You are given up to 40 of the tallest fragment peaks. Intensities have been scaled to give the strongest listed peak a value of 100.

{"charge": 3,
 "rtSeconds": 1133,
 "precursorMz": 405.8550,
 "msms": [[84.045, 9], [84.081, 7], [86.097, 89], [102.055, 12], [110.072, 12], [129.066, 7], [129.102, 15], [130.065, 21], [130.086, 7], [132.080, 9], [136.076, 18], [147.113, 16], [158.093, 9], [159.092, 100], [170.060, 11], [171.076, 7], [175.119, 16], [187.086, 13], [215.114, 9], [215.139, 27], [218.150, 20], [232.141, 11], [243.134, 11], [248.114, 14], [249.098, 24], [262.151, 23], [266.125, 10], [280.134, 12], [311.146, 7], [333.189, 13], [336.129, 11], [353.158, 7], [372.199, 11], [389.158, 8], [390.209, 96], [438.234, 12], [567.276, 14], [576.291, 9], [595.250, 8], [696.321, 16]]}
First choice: QHSAESWGTGR (confidence 0.99)
PTMs: none; Elemental formula: C50H74N18O18; Theoretical neutral mass: 1214.5428 Da; Intensity explained: 51%; Protein: Large ribosomal subunit protein uL4 (rpl-4, O02056); Residues: 60-70; Species: Caenorhabditis elegans; Precursor neutral mass: 1214.543 Da; Residues whose order the peaks leave open: Q1-H2, A4-S6
Fragment annotation: immonium E-H2O (84.045), immonium E (102.055), immonium H (110.072), y1-NH3 (158.093), immonium W (159.092), y1 (175.119), y2-NH3 (215.114), y2 (232.141), b2-H2O (248.114), b2-NH3 (249.098), b2 (266.125), y5-NH3^2 (280.134), y3 (333.189), b3-NH3 (336.129), b3 (353.158), y4-H2O (372.199), y4 (390.209), y5 (576.291)

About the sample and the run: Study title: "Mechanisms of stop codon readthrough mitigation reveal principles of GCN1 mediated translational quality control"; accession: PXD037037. The study covers Caenorhabditis elegans and Homo sapiens. Digestion protease: trypsin. How were the spectra acquired? On Q Exactive HF, using HCD.